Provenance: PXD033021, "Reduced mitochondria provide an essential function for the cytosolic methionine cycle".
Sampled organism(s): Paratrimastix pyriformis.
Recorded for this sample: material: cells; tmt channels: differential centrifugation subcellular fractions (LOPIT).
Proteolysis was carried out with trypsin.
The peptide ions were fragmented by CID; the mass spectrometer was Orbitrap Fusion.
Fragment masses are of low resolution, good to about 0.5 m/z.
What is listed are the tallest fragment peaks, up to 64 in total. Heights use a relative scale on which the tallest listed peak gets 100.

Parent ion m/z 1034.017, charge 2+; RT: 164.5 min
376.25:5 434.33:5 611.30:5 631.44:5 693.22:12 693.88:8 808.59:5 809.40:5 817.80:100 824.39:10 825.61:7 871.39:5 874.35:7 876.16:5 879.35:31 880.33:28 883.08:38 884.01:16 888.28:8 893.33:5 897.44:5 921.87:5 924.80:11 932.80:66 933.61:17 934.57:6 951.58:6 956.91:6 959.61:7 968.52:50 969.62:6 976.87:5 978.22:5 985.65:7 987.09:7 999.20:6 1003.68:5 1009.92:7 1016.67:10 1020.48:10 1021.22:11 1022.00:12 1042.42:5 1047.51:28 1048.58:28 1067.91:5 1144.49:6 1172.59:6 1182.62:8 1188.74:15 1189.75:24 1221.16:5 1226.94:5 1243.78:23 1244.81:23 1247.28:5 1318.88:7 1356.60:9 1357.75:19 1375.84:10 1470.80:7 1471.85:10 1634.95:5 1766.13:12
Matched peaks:
y4: 434.33
y7: 824.39
y9: 1020.48
y11: 1188.74
b5: 879.35
b7: 1047.51
b8: 1144.49
b9: 1243.78
b10: 1356.60
b11: 1470.80
y12-NH3: 1357.75
b6-NH3: 959.61
b4 or y6-H2O: 693.22
Proposed sequence: (+229.16)-YGDQWPAPVLNYMVAN
Match confidence: secure, 99%
Modifications: a TMT 6/10/11-plex tag on the N-terminus
Chemical formula: C93[13C]4H140N21[15N]O26S
Calculated monoisotopic mass: 2066.0134 Da
Intensity explained: 21%
Organism: Paratrimastix pyriformis
Cleavage: one end was not made by the enzyme
Order not fixed by the main ion series: Y1-W5, P6-A7, M13-N16